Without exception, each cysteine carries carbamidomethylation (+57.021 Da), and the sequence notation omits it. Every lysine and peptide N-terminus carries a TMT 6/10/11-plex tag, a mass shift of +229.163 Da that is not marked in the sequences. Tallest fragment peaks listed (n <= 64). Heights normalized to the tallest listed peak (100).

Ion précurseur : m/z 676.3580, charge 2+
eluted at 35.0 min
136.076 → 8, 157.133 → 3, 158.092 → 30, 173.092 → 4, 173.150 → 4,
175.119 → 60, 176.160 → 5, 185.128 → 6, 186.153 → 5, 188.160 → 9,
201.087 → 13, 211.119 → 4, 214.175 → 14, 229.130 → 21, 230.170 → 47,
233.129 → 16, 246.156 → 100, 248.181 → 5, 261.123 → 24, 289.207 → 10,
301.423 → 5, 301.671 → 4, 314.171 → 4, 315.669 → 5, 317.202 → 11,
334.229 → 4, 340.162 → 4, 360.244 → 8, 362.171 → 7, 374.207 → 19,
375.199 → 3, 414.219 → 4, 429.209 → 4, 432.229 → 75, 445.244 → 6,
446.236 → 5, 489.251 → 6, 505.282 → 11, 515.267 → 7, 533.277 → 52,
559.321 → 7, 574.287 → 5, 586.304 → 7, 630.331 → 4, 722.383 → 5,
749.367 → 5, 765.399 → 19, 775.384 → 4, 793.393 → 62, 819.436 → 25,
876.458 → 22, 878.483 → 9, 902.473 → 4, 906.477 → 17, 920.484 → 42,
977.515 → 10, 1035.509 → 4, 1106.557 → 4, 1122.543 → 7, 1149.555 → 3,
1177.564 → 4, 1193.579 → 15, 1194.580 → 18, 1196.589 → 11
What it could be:
1. SDTPYLAEAR [99%]
Modified residues: only the fixed ones
Precursor error: +2.4 ppm
Cleavages seen: 9 of 9
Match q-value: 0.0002
Ions assigned:
136.076 → 8 immonium Y, 157.133 → 3 int LA-CO, 158.092 → 30 y1-NH3, 173.092 → 4 int AE-CO, 173.150 → 4 ?,
175.119 → 60 y1, 176.160 → 5 ?, 185.128 → 6 int LA, 186.153 → 5 ?, 188.160 → 9 ?,
201.087 → 13 int AE, 211.119 → 4 ?, 214.175 → 14 ?, 229.130 → 21 y2-NH3, 230.170 → 47 tag ion,
233.129 → 16 int PY-CO, 246.156 → 100 y2, 248.181 → 5 ?, 261.123 → 24 int PY, 289.207 → 10 a1,
301.423 → 5 ?, 301.671 → 4 ?, 314.171 → 4 int LAE, 315.669 → 5 ?, 317.202 → 11 b1,
334.229 → 4 ?, 340.162 → 4 ?, 360.244 → 8 ?, 362.171 → 7 int TPY, 374.207 → 19 int PYL,
375.199 → 3 y3, 414.219 → 4 b2-H2O, 429.209 → 4 y4-NH3, 432.229 → 75 b2, 445.244 → 6 int PYLA,
446.236 → 5 y4, 489.251 → 6 ?, 505.282 → 11 a3, 515.267 → 7 b3-H2O, 533.277 → 52 b3,
559.321 → 7 y5, 574.287 → 5 int PYLAE, 586.304 → 7 ?, 630.331 → 4 b4, 722.383 → 5 y6,
749.367 → 5 ?, 765.399 → 19 a5, 775.384 → 4 b5-H2O, 793.393 → 62 b5, 819.436 → 25 y7,
876.458 → 22 ?, 878.483 → 9 a6, 902.473 → 4 y8-H2O, 906.477 → 17 b6, 920.484 → 42 y8,
977.515 → 10 b7, 1035.509 → 4 y9, 1106.557 → 4 b8, 1122.543 → 7 ?, 1149.555 → 3 ?,
1177.564 → 4 ?, 1193.579 → 15 ?, 1194.580 → 18 ?, 1196.589 → 11 ?

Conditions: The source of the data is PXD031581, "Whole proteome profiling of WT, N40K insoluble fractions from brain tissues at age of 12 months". Source species: Mus musculus. Digestion: trypsin. Which instrument and fragmentation? Q Exactive HF and HCD.